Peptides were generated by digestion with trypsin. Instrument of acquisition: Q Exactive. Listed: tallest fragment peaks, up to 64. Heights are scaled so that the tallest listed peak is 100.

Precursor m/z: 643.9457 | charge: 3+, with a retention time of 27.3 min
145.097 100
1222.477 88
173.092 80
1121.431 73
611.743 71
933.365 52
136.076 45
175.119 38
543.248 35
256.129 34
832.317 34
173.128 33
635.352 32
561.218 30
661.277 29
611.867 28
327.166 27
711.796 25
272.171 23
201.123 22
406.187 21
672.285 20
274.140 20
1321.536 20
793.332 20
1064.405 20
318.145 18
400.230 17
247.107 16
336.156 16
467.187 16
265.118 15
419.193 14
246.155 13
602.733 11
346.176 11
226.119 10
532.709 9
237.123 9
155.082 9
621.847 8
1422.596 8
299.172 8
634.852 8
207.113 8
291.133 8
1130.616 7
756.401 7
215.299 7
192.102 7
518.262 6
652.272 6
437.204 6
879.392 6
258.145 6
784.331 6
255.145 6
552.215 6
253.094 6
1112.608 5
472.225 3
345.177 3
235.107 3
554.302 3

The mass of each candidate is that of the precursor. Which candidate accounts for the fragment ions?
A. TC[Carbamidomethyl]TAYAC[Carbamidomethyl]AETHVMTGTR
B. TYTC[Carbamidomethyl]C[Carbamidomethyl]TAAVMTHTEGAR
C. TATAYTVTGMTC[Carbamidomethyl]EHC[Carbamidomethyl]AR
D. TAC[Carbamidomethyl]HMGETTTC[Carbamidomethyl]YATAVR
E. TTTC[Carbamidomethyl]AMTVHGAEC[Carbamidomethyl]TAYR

TATAYTVTGMTC[Carbamidomethyl]EHC[Carbamidomethyl]AR, labeled C.

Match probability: 99%
Interpreted peaks: 145.10 [a2] | 1222.48 [y10] | 173.09 [b2] | 1121.43 [y9] | 611.74 [y10++] | 933.37 [y7] | 136.08 [immonium Y] | 175.12 [y1] | 543.25 [y4] | 256.13 [b3-H2O] | 832.32 [y6] | 173.13 [internal-TV-CO] | 561.22 [y9++] | 661.28 [y11++] | 327.17 [b4-H2O] | 711.80 [y12++] | 201.12 [internal-TV] | 406.19 [y3] | 672.29 [y5] | 274.14 [b3] | 1321.54 [y11] | 793.33 [y13++] | 1064.41 [y8] | 318.15 [internal-TAY-H2O] | 247.11 [internal-YT-H2O] | 336.16 [internal-TAY] | 467.19 [y7++] | 265.12 [internal-YT] | 246.16 [y2] | 602.73 [y10-H2O++] | 532.71 [y8++] | 237.12 [internal-YT-CO] | 155.08 [b2-H2O] | 1422.60 [y12] | 207.11 [internal-AY-CO] | 652.27 [y11-H2O++] | 437.20 [internal-TAYT] | 258.15 [internal-VTG] | 784.33 [y13-H2O++] | 552.22 [y9-H2O++] | 345.18 [b4] | 235.11 [internal-AY]